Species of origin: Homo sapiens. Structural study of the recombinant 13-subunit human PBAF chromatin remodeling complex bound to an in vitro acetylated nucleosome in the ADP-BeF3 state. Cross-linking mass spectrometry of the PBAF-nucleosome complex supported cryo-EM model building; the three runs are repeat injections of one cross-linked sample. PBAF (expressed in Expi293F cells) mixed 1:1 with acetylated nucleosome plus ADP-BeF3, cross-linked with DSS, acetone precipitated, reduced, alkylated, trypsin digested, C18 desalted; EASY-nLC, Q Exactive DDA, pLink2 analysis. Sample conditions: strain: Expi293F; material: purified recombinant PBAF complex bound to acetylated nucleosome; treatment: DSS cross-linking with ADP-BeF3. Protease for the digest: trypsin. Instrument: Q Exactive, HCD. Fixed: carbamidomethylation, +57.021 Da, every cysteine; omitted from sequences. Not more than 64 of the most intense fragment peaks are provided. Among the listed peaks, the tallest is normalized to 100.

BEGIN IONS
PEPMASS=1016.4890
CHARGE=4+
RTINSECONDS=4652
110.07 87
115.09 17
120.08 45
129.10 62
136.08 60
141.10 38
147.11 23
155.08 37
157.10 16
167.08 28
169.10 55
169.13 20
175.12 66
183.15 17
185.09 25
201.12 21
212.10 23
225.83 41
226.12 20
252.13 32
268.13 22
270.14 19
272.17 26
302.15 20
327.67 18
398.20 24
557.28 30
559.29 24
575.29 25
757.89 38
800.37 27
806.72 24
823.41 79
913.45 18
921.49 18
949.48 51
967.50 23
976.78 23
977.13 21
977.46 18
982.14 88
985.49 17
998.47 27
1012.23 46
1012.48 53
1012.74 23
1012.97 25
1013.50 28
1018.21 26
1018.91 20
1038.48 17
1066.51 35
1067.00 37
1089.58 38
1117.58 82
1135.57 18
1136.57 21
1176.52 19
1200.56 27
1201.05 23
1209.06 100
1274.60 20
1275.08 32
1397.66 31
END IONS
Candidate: RPSYAPPPTPAPATQ[Ammonia-loss]MPSTPGFVGYNPYSHLAYNNYR - less likely, 25% or RPSYAPPPTPAPATQMPSTPGFVGYN[Ammonia-loss]PYSHLAYNNYR - less likely, 10%
Localization is not certain.
Measured neutral mass: 4061.927 Da
Assigned peaks for the leading candidate: {"110.07": "imm(H)", "120.08": "imm(F)", "136.08": "imm(Y)", "175.12": "y1+", "252.13": "TPA-H2O internal", "270.14": "TPA internal", "302.15": "PGF internal", "327.67": "b6-H2O++", "557.28": "b5-H2O+", "559.29": "b11-H2O++", "575.29": "b5+", "800.37": "y6+", "913.45": "y7+", "949.48": "b9-H2O+", "967.50": "b9+", "976.78": "y26+++", "977.46": "y36++++", "1012.23": "p-NH3++++", "1012.48": "p-NH3++++ M+1", "1066.51": "y18++", "1117.58": "b11-H2O+", "1200.56": "y21-NH3++", "1209.06": "y21++", "1274.60": "y22++", "1397.66": "y11+"}